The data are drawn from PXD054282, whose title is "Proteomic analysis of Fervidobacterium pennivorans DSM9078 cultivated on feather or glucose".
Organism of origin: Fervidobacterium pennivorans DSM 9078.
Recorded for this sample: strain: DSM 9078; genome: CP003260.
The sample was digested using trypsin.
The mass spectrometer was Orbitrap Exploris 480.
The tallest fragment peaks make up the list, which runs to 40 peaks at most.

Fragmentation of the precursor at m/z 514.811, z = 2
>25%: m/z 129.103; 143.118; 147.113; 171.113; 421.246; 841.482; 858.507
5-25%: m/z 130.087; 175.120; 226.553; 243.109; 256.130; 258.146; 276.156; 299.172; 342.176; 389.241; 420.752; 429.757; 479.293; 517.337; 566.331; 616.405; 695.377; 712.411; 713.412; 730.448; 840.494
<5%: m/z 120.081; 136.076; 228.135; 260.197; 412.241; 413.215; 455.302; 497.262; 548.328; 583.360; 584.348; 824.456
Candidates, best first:
* AVQNVKLEK (99%)
Modifications: none
Share of listed intensity explained: 83%
Bonds covered: 8 of 8
Fragment annotation: 147.113 is y1, 276.156 is y2, 389.241 is y3, 517.337 is y4, 616.405 is y5, 730.448 is y6, 858.507 is y7, 429.757 is y7^2, 479.293 is y8^2, 171.113 is b2, 299.172 is b3, 413.215 is b4, 129.103 is y1-18, 130.087 is y1-17, 258.146 is y2-18, 840.494 is y7-18, 841.482 is y7-17, 420.752 is y7-18^2, 421.246 is y7-17^2, 143.118 is a2, 228.135 is int(VQ), 243.109 is int(QN), 342.176 is int(VQN), 455.302 is int(NVKL)